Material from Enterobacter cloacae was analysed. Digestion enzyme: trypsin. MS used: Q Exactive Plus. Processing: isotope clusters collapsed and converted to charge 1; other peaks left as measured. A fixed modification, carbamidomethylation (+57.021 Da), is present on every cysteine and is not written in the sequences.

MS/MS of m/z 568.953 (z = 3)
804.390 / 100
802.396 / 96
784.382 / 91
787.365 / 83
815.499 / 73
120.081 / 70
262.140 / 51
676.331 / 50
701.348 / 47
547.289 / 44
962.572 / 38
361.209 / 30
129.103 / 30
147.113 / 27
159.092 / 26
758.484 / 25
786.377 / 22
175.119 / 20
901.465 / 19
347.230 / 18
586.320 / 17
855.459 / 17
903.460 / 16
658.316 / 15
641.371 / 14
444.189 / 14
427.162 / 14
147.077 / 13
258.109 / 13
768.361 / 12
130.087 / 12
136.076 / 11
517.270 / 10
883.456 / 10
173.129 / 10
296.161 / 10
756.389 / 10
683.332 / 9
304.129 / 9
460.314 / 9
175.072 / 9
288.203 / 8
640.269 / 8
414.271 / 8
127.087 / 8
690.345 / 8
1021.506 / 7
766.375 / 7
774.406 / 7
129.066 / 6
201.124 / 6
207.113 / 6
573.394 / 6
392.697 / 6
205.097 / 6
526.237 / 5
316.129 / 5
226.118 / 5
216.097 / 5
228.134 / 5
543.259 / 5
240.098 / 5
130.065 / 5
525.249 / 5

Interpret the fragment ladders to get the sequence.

The precursor sits at m/z 568.953 with charge 3+, so the neutral mass is 1703.837 Da.

The y ions, taken from the C-terminus, build up from water plus a proton (19.018):
y1 147.113: +128.095 = K
y2 262.140: +115.027 = D
y3 361.209: +99.069 = V
y4 547.289: +186.080 = W
y5 676.331: +129.042 = E
y6 804.390: +128.059 = Q
y7 903.460: +99.070 = V
Last y ion to MH+: 801.38 = residues not identified by this step

The b-ion series, read from the N-terminus, with a start of 1.007 (one proton):
b 586.320: +585.313 = residues not identified by this step
b 701.348: +115.028 = D
b 802.396: +101.048 = T
b 901.465: +99.069 = V

These singly charged ions give only part of the sequence: [585.313 Da]DTVQEWVDK.

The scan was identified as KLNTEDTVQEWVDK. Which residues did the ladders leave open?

585.313 Da is KLNTE, whose residues add up to 585.312.
The whole peptide comes to 1703.837 Da, against 1703.837 measured.

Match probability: 99%
Peak labels: 804.390 = y6, 802.396 = b7, 784.382 = b7-H2O, 787.365 = y6-NH3, 262.140 = y2, 676.331 = y5, 701.348 = b6, 547.289 = y4, 361.209 = y3, 129.103 = y1-H2O, 147.113 = y1, 159.092 = Imm-W, 786.377 = y6-H2O, 901.465 = b8, 586.320 = b5, 903.460 = y7, 658.316 = y5-H2O, 444.189 = int QEW, 258.109 = int QE, 130.087 = y1-NH3, 883.456 = b8-H2O, 173.129 = int TV-CO, 683.332 = b6-H2O, 774.406 = a7, 201.124 = int TV, 392.697 = b7-H2O 2+, 316.129 = int EW, 216.097 = int NT, 228.134 = int LN, 543.259 = int VQEW, 240.098 = int QE-H2O